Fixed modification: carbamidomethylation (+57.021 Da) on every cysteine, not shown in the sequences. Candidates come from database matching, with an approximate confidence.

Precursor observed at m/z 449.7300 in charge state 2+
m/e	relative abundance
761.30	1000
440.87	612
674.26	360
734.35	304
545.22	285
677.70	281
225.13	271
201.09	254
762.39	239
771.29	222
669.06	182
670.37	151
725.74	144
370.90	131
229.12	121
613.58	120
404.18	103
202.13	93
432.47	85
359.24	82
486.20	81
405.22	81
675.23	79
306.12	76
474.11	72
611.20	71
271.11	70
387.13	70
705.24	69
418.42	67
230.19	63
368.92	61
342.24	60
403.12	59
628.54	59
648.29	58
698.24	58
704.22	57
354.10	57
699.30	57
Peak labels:
- 359.24: y_3
- 545.22: y_4
- 674.26: y_5
- 761.30: y_6
- 225.13: b_2
- 354.10: b_3
- 611.20: b_5
- 271.11: y_2-NH3
- 440.87: prec-H2O 2+
- 675.23: y_5 isotope
- 762.39: y_6 isotope
Ranked matches:
1. HSEWALR (confidence 50%)
2. HSEWAIR (confidence 50%)
I/L variants: identical fragment masses.
Observed mass: 897.445 Da

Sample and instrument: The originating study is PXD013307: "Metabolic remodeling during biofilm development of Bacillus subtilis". Biological source: Bacillus subtilis subsp. subtilis NCIB 3610 = ATCC 6051 = DSM 10. Recorded for this sample: strain: NCIB 3610; material: pellicle biofilm cells; time: 32 h. Enzymatic digestion was performed using trypsin. The peptide ions were fragmented by HCD. Expect fragment mass errors of up to 0.5 m/z.